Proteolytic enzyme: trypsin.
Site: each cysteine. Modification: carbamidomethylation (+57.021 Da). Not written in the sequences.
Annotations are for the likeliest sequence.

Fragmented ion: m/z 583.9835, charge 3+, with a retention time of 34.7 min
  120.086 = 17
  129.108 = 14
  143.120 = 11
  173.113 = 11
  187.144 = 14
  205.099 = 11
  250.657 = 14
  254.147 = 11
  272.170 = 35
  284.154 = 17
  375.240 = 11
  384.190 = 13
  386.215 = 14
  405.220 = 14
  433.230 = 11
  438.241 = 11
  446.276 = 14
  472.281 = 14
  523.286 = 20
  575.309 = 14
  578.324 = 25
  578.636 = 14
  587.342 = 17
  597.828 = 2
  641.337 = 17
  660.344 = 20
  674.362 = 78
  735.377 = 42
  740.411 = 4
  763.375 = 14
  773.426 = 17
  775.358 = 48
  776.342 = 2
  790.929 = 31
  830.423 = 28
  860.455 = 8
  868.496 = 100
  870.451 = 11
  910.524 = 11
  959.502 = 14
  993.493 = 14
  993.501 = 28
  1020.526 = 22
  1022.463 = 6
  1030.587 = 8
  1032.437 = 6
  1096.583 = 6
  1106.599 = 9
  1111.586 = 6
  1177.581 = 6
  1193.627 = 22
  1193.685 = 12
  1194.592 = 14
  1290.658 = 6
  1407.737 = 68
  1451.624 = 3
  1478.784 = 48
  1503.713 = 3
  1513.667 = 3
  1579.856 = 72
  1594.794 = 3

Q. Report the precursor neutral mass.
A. It is 1748.929 Da, since (m/z − 1.00728) × 3 gives that value.

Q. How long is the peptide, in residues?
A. The peptide is 16 residues long.

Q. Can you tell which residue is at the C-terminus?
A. R, arginine.

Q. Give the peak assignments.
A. a2 143.12; b3-H2O 254.15; y2 272.17; y3 386.22; y4 523.29; y5 660.34; y6 773.43; y7 830.42; b10-H2O 959.50; y8 993.50; y9 1106.60; y10 1193.63; y12 1407.74; b14 1478.78; y14 1579.86

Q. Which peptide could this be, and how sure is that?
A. GITATISIYGLHHNPR (prob. 0.99)

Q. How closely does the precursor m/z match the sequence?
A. Expected m/z 583.9847; deviation -2.0 ppm.